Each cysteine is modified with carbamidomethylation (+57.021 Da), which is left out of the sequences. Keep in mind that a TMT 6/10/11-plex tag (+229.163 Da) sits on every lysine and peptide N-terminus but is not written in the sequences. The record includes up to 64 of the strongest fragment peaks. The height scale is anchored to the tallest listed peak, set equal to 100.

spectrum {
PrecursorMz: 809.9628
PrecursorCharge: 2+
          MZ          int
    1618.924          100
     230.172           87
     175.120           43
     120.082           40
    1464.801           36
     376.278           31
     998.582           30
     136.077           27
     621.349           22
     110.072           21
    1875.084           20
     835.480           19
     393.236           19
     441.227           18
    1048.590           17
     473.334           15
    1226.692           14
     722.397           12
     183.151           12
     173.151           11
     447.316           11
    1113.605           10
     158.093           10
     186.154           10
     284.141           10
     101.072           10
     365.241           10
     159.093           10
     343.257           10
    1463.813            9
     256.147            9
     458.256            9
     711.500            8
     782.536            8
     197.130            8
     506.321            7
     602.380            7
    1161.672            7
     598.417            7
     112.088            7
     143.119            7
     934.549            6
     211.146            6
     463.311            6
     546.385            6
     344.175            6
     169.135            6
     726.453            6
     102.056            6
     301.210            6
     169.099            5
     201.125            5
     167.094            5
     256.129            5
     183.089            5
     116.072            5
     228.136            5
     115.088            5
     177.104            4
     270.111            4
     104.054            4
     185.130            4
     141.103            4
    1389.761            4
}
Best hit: YIDTLVNLPWR
Match confidence: confident
Could also be: none
Modifications: only the fixed ones; Molecular formula: C74[13C]4H120N17[15N]O19; Bond coverage: 9 of 10; Organism: Cupriavidus necator; Peptide ends: one end was not made by the enzyme
Peak annotations: 112.088 [Imm-R-NH3]; 136.077 [Imm-Y]; 158.093 [y1-NH3]; 159.093 [Imm-W]; 175.120 [y1]; 230.172 [intact tag]; 344.175 [y2-NH3]; 365.241 [a1]; 393.236 [b1]; 441.227 [y3-NH3]; 458.256 [y3]; 506.321 [b2]; 621.349 [b3]; 722.397 [b4]; 835.480 [b5]; 934.549 [b6]; 998.582 [y8]; 1048.590 [b7]; 1113.605 [y9]; 1161.672 [b8]; 1226.692 [y10]; 1618.924 [parent]

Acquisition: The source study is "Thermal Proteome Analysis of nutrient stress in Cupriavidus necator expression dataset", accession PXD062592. The biological source of the sample is Cupriavidus necator H16. The sample: strain: H16; material: cells. The protease here was trypsin. Instrument | Q Exactive. The peak lists were processed by MaxQuant, which moves fragments of known charge to their 1+ m/z.